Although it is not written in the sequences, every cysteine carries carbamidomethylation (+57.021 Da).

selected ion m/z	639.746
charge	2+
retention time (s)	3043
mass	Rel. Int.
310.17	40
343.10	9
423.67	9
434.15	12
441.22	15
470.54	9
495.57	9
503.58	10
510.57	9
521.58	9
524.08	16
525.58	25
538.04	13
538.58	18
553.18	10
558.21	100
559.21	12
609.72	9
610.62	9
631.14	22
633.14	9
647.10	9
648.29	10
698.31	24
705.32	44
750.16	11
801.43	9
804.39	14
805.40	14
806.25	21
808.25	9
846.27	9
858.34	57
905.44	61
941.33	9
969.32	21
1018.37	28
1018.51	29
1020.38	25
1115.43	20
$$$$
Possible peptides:
- YPCCLCDYK [0.99]
PTMs: only the fixed ones; Elemental formula: C54H79N13O17S3; Calculated mass: 1277.4879 Da; Intensity explained: 40%; Cleavages seen: 5 of 8; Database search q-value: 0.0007; Precursor neutral mass: 1277.477 Da; Termini: one end was not made by the enzyme; Residues the ladder does not order: L5-D7, Y8-K9
Ion assignments:
y8 2+: 558.21
y6: 858.34
y2: 310.17
y7: 1018.37
y5: 698.31
b7: 969.32
PCCLCD internal: 806.25
y8: 1115.43
CCL internal: 434.15

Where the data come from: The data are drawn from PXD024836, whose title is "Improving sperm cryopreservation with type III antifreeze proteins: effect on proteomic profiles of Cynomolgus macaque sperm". The proteins had been digested by trypsin. Measurements were performed with timsTOF Pro as the instrument.